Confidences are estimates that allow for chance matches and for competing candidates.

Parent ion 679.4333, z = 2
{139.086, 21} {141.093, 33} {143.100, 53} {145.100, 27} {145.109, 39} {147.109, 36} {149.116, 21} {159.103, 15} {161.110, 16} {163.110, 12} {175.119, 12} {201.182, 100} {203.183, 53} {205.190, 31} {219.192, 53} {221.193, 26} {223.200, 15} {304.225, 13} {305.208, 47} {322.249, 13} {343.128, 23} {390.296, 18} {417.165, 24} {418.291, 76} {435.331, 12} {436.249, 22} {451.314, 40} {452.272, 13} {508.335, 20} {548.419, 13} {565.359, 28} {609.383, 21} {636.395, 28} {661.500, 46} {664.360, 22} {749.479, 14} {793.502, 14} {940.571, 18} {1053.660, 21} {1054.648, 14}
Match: [+304.2054]-IFALTGK[+304.2054]
Reliability: very high
Could also be: -
Formula: C50[13C]14H108N14[15N]2O15
Calculated mass: 1356.8590 Da
Share of listed intensity explained: 29%
Cleavages seen: 6 of 6
From protein: Bidirectional hydrogenase diaphorase subunit (hoxF, B0JFG9)
Measured neutral mass: 1356.852 Da
Residues the ladder does not order: none
Annotation: b1 (418.29), cleaved tag (305.21), y1 (451.31), b2 (565.36), b3 (636.40), y3 (609.38), y2 (508.34), y6 (940.57), a1 (390.30), y5 (793.50), b4 (749.48)

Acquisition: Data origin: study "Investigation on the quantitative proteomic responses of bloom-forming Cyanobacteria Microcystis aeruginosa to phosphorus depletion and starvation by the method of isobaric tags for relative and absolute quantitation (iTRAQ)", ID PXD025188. This sample is of Microcystis aeruginosa origin. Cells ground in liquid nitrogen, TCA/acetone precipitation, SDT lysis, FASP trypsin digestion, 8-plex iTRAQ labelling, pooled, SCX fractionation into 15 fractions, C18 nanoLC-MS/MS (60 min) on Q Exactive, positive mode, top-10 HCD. Protease for the digest: trypsin. Mass spectrometer: Q Exactive HF. Fragmentation method: HCD.